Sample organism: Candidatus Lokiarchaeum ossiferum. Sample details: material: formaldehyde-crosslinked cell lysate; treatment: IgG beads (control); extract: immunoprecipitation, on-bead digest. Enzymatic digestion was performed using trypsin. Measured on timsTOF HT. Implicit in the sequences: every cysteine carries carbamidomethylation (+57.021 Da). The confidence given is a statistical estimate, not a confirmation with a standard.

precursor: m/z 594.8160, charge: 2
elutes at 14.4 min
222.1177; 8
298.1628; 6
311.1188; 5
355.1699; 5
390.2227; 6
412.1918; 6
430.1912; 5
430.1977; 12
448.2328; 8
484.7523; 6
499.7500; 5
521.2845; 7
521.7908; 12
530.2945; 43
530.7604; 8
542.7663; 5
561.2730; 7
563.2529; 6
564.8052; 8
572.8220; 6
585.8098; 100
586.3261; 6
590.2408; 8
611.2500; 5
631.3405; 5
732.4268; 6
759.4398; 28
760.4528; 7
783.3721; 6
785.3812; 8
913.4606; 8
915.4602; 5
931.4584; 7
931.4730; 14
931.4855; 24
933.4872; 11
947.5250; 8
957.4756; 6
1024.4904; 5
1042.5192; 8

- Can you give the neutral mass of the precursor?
  It is 1187.617 Da, since (m/z − 1.00728) × 2 gives that value.

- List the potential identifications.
  EKGDVRDIEK, 99%

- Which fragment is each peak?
  585.8098 -> parent-18^2, 530.2945 -> y9^2, 759.4398 -> y6, 931.4855 -> y8, 1042.5192 -> b9, 448.2328 -> b8-18^2, 521.2845 -> y9-18^2, 783.3721 -> b7-17, 430.1912 -> b4